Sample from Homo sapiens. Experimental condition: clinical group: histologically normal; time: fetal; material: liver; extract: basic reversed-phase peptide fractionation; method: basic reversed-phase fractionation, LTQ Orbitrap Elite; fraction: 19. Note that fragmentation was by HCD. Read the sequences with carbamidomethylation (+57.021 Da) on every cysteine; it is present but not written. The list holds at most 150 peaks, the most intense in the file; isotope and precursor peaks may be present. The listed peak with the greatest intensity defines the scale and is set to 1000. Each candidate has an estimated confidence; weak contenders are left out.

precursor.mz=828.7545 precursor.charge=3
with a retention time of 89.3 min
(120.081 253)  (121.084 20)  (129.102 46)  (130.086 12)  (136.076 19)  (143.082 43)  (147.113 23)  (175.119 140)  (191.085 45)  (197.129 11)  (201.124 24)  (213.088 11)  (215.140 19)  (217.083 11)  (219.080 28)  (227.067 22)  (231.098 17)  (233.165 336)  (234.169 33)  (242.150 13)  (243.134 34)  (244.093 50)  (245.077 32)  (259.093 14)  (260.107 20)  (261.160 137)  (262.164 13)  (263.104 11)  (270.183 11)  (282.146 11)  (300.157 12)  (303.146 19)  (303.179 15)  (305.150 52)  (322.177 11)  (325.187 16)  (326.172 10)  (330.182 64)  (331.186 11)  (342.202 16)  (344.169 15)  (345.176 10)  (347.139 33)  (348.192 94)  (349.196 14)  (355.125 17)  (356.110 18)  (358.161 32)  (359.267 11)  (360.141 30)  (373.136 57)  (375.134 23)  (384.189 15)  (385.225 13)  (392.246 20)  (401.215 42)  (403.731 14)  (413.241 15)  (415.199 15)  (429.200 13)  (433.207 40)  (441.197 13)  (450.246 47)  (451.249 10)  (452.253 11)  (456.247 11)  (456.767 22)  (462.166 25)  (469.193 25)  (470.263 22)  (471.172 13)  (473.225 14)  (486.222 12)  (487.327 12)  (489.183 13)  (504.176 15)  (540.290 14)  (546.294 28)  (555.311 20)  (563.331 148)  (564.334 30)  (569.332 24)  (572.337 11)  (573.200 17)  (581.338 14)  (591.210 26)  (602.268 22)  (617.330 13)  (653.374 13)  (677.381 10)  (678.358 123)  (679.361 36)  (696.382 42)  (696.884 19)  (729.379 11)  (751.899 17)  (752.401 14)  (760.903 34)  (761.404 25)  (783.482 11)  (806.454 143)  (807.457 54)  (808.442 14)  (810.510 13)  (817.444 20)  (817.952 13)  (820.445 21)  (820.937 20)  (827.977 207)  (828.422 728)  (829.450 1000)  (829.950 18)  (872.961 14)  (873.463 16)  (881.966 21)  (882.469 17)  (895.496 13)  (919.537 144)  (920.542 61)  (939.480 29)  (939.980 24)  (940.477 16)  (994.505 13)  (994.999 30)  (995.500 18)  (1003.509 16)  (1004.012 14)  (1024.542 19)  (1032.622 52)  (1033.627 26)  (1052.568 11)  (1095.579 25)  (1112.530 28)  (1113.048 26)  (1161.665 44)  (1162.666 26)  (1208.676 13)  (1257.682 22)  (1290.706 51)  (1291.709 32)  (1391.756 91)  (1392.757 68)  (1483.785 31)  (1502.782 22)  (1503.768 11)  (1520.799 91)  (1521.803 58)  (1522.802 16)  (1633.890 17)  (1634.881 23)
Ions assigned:
175.119 → y1 +R
303.179 → y2 +Q
450.246 → y3 +F
563.331 → y4 +I
678.358 → y5 +D
806.454 → y6 +K
403.731 → y6²⁺
919.537 → y7 +I
1032.622 → y8 +I
1161.665 → y9 +E
581.338 → y9²⁺
1290.706 → y10 +E
1391.756 → y11 +T
696.382 → y11²⁺
1520.799 → y12 +E
760.903 → y12²⁺
1633.890 → y13 +I
817.444 → y13²⁺
881.966 → y14²⁺ +E
939.480 → y15²⁺ +D
1003.509 → y16²⁺ +Q
261.160 → b2 +FL
348.192 → b3 +S
1502.782 → y12-H2O
751.899 → y12-H2O²⁺
808.442 → y13-H2O²⁺
872.961 → y14-H2O²⁺
994.505 → y16-H2O²⁺
994.999 → y16-NH3²⁺
330.182 → b3-H2O
233.165 → a2
191.085 → internal SM-CO
201.124 → internal LS
213.088 → internal ET-H2O
215.140 → internal EI-CO
217.083 → internal DE-CO
219.080 → internal SM
227.067 → internal DE-H2O
231.098 → internal ET
243.134 → internal EI
244.093 → internal QD
245.077 → internal DE
259.093 → internal EE
260.107 → internal MQ
347.139 → internal SMQ
355.125 → internal QDE-H2O
358.161 → internal DEI
360.141 → internal ETE
373.136 → internal QDE
375.134 → internal MQD
462.166 → internal SMQD
473.225 → internal EIET
486.222 → internal QDEI
489.183 → internal ETEE
504.176 → internal MQDE
120.081 → Imm-F
121.084 → Imm-F 13C
234.169 → a2 13C
262.164 → b2 13C
331.186 → b3-H2O 13C
349.196 → b3 13C
451.249 → y3 13C
564.334 → y4 13C
679.361 → y5 13C
696.884 → y11²⁺ 13C
752.401 → y12-H2O²⁺ 13C
761.404 → y12²⁺ 13C
807.457 → y6 13C
817.952 → y13²⁺ 13C
873.463 → y14-H2O²⁺ 13C
882.469 → y14²⁺ 13C
920.542 → y7 13C
939.980 → y15²⁺ 13C
940.477 → y15²⁺ 13C2
995.500 → y16-NH3²⁺ 13C
1004.012 → y16²⁺ 13C
1033.627 → y8 13C
1162.666 → y9 13C
1291.709 → y10 13C
1392.757 → y11 13C
1521.803 → y12 13C
1522.802 → y12 13C2
1634.881 → y13 13C
Candidate peptides:
  FLSMQDEIETEEIIKDIFQR (very strong)
Mods: none; Elemental formula: C110H174N26O37S; Calculated mass: 2483.2254 Da; Intensity explained: 54%; Cleavages seen: 18 of 19; Protein: 5-formyltetrahydrofolate cyclo-ligase (MTHFS, P49914); Residues: 55-74; Taxon: Homo sapiens; Neutral mass: 2483.242 Da; Order not shown by the fragments: F1-L2